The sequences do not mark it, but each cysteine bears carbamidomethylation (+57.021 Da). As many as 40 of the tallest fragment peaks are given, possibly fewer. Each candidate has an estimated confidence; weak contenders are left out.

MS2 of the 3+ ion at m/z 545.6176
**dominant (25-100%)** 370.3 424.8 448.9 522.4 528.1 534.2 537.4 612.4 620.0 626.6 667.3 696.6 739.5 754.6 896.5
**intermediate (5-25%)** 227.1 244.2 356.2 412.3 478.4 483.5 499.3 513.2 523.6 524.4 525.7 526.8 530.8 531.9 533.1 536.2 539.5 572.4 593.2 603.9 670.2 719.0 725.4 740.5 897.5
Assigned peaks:
m/z 244.2: y2+
m/z 412.3: y4+
m/z 670.2: y6+
m/z 896.5: y8+
m/z 448.9: y8++
m/z 626.6: y11++
m/z 739.5: b6+
m/z 370.3: b6++
m/z 483.5: b8++
m/z 612.4: b10++
m/z 696.6: b12++
m/z 227.1: y2-NH3+
m/z 356.2: a3+
m/z 513.2: b4+ or y9++
m/z 740.5: b6+ isotope
m/z 897.5: y8+ isotope
Peptide: RVKEPEPEEEPAPK 0.90
Chemical formula: C71H115N19O25 | Error: -0.1 ppm | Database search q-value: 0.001 | Protein's organism: Chlamydomonas reinhardtii | Measured neutral mass: 1633.831 Da | Order not fixed by the main ion series: R1-K3, E4-E6, P7-E8, P11-A12, P13-K14

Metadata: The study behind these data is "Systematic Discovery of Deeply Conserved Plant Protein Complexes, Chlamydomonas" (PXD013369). Taxon: Chlamydomonas reinhardtii. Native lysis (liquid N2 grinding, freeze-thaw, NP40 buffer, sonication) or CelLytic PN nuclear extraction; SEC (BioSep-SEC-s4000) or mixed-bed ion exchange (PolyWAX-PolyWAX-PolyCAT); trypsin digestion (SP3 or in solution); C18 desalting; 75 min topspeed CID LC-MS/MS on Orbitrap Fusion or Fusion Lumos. Proteolytic enzyme: trypsin. Fragment masses are of low resolution, good to about 0.5 m/z.